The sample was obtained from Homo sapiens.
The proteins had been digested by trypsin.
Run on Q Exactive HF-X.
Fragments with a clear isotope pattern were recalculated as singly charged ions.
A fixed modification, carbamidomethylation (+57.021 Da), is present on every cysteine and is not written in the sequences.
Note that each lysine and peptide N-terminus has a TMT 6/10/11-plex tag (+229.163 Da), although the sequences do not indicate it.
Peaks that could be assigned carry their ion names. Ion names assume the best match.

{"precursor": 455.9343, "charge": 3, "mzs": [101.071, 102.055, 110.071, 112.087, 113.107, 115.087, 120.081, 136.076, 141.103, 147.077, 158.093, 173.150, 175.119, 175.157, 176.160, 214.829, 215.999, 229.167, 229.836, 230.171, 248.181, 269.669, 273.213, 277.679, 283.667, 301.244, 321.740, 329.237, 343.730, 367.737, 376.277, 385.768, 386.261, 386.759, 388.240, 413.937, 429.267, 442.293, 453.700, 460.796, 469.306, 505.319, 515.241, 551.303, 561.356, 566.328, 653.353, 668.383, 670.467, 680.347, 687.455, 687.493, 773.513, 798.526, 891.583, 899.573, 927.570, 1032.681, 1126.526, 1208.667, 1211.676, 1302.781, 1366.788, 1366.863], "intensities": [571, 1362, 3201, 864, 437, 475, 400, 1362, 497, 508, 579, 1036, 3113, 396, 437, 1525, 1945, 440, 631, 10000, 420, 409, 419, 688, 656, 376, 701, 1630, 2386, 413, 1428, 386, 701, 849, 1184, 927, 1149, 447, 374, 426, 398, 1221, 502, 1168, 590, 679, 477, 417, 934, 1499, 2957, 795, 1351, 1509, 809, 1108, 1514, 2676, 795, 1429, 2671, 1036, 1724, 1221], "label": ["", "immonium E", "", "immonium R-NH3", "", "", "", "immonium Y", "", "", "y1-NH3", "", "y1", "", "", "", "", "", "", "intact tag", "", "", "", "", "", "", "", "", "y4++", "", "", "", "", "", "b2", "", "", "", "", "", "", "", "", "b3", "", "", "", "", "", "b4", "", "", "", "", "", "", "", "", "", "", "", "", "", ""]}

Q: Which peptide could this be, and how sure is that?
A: GTYEPGKR
Confidence: 0.90
Other candidates: none close

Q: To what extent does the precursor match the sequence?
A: The m/z should be 455.9345 in theory, so the error is -0.5 ppm.

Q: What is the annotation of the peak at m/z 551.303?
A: At m/z 551.303: b3, corresponding to the first 3 residues (GTY), charge 1+.

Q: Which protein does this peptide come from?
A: DNA ligase 3 (LIG3, P49916), residues 664 to 671.